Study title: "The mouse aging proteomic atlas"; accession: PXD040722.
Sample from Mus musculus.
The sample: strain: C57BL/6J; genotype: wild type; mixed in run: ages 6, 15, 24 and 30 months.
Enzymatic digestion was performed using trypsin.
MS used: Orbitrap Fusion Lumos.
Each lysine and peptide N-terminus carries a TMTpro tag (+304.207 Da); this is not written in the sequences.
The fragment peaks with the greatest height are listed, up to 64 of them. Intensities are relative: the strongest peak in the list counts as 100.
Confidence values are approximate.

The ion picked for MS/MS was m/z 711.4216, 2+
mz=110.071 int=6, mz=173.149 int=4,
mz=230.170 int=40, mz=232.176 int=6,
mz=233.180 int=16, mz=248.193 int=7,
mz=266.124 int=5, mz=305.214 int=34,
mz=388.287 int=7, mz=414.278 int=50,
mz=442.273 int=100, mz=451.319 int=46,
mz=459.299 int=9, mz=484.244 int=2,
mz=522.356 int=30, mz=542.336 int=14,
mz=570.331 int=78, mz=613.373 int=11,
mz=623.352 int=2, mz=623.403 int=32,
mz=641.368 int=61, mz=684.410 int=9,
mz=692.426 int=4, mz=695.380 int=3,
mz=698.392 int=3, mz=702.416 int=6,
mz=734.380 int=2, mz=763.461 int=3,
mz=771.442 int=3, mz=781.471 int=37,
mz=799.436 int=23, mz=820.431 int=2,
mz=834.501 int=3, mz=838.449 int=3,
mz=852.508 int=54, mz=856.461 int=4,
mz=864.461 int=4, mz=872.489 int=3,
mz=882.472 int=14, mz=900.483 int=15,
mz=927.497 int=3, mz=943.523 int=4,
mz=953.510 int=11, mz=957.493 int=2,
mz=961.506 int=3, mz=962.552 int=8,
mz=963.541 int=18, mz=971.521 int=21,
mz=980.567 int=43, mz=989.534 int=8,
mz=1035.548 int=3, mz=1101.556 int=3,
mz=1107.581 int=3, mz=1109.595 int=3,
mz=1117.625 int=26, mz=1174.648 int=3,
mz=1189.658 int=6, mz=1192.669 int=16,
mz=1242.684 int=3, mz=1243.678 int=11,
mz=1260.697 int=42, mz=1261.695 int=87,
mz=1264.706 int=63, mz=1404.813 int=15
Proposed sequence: HQAASTAK - near certain
Molecular formula: C49[13C]14H106N14[15N]4O18 | Calculated mass: 1420.8284 Da | Precursor mass error: +0.2 ppm | Intensity explained: 64% | Neutral mass: 1420.829 Da | Order taken from the database: A4-S5
Explained peaks: 110.071 immonium H, 305.214 cleaved tag, 414.278 a1, 442.273 b1, 451.319 y1, 522.356 y2, 542.336 a2, 570.331 b2, 613.373 a3, 623.352 b3-H2O, 623.403 y3, 641.368 b3, 692.426 y4-H2O, 695.380 b4-NH3, 702.416 prec-H2O²⁺, 763.461 y5-H2O, 771.442 a5, 781.471 y5, 799.436 b5, 834.501 y6-H2O, 852.508 y6, 872.489 a6, 882.472 b6-H2O, 900.483 b6, 943.523 a7, 953.510 b7-H2O, 962.552 y7-H2O, 963.541 y7-NH3, 971.521 b7, 980.567 y7